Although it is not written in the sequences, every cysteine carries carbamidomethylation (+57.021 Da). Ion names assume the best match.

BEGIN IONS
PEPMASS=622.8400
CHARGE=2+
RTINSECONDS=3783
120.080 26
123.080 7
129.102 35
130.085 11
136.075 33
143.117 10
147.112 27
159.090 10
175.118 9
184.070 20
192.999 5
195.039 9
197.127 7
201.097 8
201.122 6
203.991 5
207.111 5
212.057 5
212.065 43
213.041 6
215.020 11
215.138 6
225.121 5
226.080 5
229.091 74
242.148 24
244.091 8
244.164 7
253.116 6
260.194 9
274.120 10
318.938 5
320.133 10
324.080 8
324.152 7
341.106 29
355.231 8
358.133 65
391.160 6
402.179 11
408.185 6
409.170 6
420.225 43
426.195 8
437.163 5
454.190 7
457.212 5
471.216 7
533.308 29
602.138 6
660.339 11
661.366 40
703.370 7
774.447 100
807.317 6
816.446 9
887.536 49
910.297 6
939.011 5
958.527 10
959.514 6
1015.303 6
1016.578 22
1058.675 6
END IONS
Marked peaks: 147.112 -> y1 +K | 260.194 -> y2 +I | 420.225 -> y3 +C | 533.308 -> y4 +I | 661.366 -> y5 +Q | 774.447 -> y6 +L | 887.536 -> y7 +I | 1016.578 -> y8 +E | 229.091 -> b2 +NN | 358.133 -> b3 +E | 471.216 -> b4 +I | 129.102 -> y1-H2O | 130.085 -> y1-NH3 | 212.065 -> b2-NH3 | 341.106 -> b3-NH3 | 454.190 -> b4-NH3 | 201.097 -> a2 | 226.080 -> int. NE-H2O | 242.148 -> int. LQ | 244.091 -> int. NE | 274.120 -> int. IC | 355.231 -> int. ILQ | 402.179 -> int. QIC
Sequence: NNEILQICIK (prob. 0.99)
Elemental formula: C53H93N15O17S
Calculated mass: 1243.6595 Da
Backbone bonds with an ion: 8 of 9
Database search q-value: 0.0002
Source protein: Serine/threonine-protein phosphatase PP-Z1 (PPZ1, P26570)
Location: 387-396
Protein's organism: Saccharomyces cerevisiae

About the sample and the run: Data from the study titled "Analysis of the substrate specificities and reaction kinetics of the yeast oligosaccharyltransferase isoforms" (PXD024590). Source species: Saccharomyces cerevisiae. The sample: strain: BY4742 derivative; material: purified oligosaccharyltransferase complex; genotype: OST3 complex only (ost6 deletion, OST3 overexpression, OST4-1D4 tag); extract: tryptic peptides, EndoH deglycosylated. Protease: trypsin. Acquisition details: instrument Q Exactive, fragmentation HCD.